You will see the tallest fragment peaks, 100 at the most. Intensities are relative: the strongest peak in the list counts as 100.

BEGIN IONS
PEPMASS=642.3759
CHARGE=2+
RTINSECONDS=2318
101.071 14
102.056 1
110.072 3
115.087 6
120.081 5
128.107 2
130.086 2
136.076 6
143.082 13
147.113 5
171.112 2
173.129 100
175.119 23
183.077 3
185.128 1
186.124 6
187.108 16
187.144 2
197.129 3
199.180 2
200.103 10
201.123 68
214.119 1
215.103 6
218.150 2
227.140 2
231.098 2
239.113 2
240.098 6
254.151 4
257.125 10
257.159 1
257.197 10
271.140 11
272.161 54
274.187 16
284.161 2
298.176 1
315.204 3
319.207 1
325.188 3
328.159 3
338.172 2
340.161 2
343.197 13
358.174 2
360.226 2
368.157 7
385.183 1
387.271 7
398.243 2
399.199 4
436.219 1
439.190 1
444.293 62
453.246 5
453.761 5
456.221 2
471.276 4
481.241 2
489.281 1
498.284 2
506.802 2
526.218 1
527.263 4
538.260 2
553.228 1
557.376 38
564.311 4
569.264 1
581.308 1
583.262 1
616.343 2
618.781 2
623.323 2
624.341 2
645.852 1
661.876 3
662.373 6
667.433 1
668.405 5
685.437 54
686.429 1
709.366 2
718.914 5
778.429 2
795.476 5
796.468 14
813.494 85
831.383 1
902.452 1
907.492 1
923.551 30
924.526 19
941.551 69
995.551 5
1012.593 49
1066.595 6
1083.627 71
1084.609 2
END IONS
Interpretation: SIAAQQQIGLVR
Confidence in the match: near certain
Mods: none | Formula: C55H98N18O17 | Calculated monoisotopic mass: 1282.7357 Da | Precursor error: +1.2 ppm | Share of listed intensity explained: 81% | Bond coverage: 10 of 11 | Protein's organism: Sordaria macrospora | Cleavage: one end was not made by the enzyme | Order not shown by the fragments: S1-I2
Identified fragments:
- 173.129: a2
- 813.494: y7
- 1083.627: y10
- 941.551: y8
- 201.123: b2
- 444.293: y4
- 272.161: b3
- 685.437: y6
- 1012.593: y9
- 557.376: y5
- 175.119: y1
- 924.526: y8-17
- 274.187: y2
- 796.468: y7-17
- 101.071: imm Q
- 143.082: int(AA)
- 343.197: b4
- 271.140: int(AAQ)
- 200.103: int(AQ)
- 257.125: int(QQ)
- 387.271: y3
- 115.087: int(AA-28)
- 1066.595: y10-17
- 668.405: y6-17
- 453.246: b5-18
- 471.276: y8^2
- 399.199: int(AAQQ)
- 254.151: b3-18
- 315.204: a4
- 325.188: b4-18
- 328.159: int(AQQ)
- 506.802: y9^2
- 456.221: int(AQQQ)
- 498.284: y9-17^2
- 171.112: int(IG)
- 709.366: b7-18
- 185.128: int(IA)
- 257.159: y2-17
- 385.183: int(QQQ)
- 581.308: b6-18

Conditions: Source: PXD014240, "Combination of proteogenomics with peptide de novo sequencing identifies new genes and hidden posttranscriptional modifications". Sample origin: Sordaria macrospora. Sample conditions: strain: R19027 (wild type); genotype: wild type; genome: PRJNA391581; material: mycelium; time: 7 days; medium: BMM liquid medium; method: trypsin digestion, pH 8. Protease: trypsin.